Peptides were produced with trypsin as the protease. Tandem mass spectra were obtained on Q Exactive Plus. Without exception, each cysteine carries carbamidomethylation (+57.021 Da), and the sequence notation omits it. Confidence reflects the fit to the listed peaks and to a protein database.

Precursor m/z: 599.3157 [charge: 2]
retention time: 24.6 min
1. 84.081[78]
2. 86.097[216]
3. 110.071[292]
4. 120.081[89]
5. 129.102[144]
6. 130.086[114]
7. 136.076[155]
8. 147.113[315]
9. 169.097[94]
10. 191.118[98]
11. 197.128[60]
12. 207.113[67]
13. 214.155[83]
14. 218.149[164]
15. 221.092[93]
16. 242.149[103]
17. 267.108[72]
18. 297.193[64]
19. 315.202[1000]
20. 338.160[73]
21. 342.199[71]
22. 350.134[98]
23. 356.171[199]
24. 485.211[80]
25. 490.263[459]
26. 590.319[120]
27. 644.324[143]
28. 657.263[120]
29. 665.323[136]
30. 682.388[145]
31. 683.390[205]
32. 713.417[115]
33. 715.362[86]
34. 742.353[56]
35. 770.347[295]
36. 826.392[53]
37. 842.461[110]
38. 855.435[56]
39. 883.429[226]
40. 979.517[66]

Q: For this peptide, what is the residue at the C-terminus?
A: Lysine (K).

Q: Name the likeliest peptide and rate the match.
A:
- AFHEGDLLPAK, probability 0.99

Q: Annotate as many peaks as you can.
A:
ion	m/z
y3+	315.202
y9++	490.263
y1+	147.113
b7+	770.347
immonium H	110.071
b8+	883.429
immonium L/I	86.097
b3+	356.171
y2+	218.149
y1-H2O+	129.102
b6+	657.263
y7+	713.417
y1-NH3+	130.086
y8+	842.461
a2+	191.118
internal-PA	169.097
immonium F	120.081
b4+	485.211
immonium K-NH3	84.081
b3-H2O+	338.160
internal-HE	267.108
internal-DLL	342.199
y9+	979.517
y3-H2O+	297.193
a7+	742.353
a8+	855.435

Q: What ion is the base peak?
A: m/z 315.202 is y3+: the last 3 residues (PAK), charge 1+.

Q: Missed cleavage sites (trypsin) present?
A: No missed sites.

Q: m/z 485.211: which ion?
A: The peak at m/z 485.211 is the ion b4+, which here means the first 4 residues (AFHE), charge 1+.